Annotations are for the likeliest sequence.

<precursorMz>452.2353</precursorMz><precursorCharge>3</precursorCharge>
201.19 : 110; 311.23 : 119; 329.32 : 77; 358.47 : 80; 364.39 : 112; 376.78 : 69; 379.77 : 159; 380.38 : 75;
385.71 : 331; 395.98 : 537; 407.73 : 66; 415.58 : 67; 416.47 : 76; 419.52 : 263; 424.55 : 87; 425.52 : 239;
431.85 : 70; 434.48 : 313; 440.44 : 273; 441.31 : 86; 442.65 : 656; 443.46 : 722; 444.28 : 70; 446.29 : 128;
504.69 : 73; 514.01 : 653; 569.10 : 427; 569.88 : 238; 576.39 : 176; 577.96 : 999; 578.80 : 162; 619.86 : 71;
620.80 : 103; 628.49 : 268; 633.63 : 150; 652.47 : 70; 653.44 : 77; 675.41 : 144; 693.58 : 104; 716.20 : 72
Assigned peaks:
577.96	y11²⁺
514.01	y10²⁺
385.71	y11³⁺
628.49	y12²⁺
419.52	y12³⁺
446.29	precursor-H2O³⁺
311.23	b3-H2O
201.19	b2
380.38	y7²⁺
431.85	b8-H2O²⁺
Putative IDs:
- VTQLPGM(+15.99)HGATAR (90%)
PTMs: oxidation on M7
Monoisotopic mass: 1353.6823 Da
Intensity explained: 35%
Cleavages seen: 4 of 12
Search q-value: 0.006
Stretches of unproven order: L4-G6, M7-R13

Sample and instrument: Species in the dataset: Bathymodiolus thermophilus and Bathymodiolus azoricus. Sample details: material: gill tissue. Digestion was done with trypsin. Low-resolution MS/MS; allow 0.5 m/z on fragment masses.